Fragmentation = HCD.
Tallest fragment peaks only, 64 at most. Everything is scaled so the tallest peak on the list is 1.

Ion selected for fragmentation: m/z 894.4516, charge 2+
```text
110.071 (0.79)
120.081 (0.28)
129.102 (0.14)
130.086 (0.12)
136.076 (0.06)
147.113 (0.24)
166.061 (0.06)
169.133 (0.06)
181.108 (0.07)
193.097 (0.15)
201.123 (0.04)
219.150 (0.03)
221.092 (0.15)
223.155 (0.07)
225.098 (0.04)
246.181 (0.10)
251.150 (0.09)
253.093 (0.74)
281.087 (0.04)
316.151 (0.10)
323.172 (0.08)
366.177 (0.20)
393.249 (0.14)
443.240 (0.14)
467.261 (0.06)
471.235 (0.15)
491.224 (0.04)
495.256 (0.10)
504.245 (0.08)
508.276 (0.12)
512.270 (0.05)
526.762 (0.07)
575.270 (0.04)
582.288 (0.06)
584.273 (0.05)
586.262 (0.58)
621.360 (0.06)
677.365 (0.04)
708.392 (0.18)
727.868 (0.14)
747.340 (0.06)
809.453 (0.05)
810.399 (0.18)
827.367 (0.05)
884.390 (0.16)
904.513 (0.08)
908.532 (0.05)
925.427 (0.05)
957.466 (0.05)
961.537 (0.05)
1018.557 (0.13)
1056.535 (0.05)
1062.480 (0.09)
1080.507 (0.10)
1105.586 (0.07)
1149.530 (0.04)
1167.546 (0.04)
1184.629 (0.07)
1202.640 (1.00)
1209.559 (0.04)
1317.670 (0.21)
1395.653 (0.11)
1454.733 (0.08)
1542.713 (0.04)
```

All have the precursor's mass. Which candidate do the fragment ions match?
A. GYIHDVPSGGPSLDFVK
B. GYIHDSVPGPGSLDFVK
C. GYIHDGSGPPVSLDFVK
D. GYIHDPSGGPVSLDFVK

Answer: D

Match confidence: 0.99
Identified fragments:
  110.071 immonium H
  120.081 immonium F
  129.102 y1-H2O
  130.086 y1-NH3
  136.076 immonium Y
  147.113 y1
  193.097 a2
  201.123 internal SL
  221.092 b2
  223.155 internal IH-CO
  225.098 internal HD-CO
  246.181 y2
  251.150 internal IH
  253.093 internal HD
  316.151 internal SLD
  366.177 internal IHD
  393.249 y3
  443.240 a4
  471.235 b4
  491.224 b10++
  495.256 internal PSGGPV
  508.276 y4
  512.270 internal PVSLD
  575.270 b12-H2O++
  584.273 b12++
  586.262 b5
  621.360 y5
  708.392 y6
  727.868 y14++
  827.367 b8
  884.390 b9
  904.513 y8
  961.537 y9
  1018.557 y10
  1080.507 b11
  1105.586 y11
  1149.530 b12-H2O
  1167.546 b12
  1184.629 y12-H2O
  1202.640 y12
  1317.670 y13
  1395.653 b14
  1454.733 y14
  1542.713 b15